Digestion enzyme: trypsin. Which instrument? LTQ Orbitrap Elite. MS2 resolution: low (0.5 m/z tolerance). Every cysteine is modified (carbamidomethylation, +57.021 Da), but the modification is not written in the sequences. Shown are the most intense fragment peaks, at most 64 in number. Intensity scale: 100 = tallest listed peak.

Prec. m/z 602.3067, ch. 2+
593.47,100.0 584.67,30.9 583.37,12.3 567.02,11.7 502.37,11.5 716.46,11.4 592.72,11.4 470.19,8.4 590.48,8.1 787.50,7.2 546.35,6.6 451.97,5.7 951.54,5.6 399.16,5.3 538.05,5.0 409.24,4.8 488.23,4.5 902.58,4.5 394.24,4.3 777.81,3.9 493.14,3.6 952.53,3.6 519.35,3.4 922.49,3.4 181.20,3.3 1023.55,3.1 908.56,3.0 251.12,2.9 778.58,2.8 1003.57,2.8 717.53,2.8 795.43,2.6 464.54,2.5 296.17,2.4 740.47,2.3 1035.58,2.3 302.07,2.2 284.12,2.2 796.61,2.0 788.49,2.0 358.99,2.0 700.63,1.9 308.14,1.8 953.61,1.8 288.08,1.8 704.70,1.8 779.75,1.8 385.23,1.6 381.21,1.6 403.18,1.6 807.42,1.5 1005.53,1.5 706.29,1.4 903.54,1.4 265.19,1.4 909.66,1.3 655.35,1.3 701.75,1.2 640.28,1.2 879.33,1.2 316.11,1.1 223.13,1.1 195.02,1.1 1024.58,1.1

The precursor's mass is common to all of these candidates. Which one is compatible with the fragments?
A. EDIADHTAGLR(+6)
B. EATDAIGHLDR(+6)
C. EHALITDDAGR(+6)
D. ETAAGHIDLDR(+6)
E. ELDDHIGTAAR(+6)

Best fit: B
Matching b and y ions: 3 for A, 18 for B, 4 for C, 12 for D and 4 for E.

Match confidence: 0.99
Interpreted peaks:
| m/z | ion |
|---|---|
| 181.20 | y1 +R(+6) |
| 296.17 | y2 +D |
| 409.24 | y3 +L |
| 546.35 | y4 +H |
| 716.46 | y6 +IG |
| 787.50 | y7 +A |
| 394.24 | y7 2+ |
| 902.58 | y8 +D |
| 451.97 | y8 2+ |
| 1003.57 | y9 +T |
| 502.37 | y9 2+ |
| 538.05 | y10 2+ +A |
| 488.23 | b5 |
| 795.43 | b8 +IGH |
| 908.56 | b9 +L |
| 1023.55 | b10 +D |
| 284.12 | b3-H2O |
| 399.16 | b4-H2O |
| 470.19 | b5-H2O |
| 583.37 | b6-H2O |
| 593.47 | parent-H2O 2+ |
| 717.53 | y6 13C |
| 788.49 | y7 13C |
| 903.54 | y8 13C |
| 909.66 | b9 13C |
| 1024.58 | b10 13C |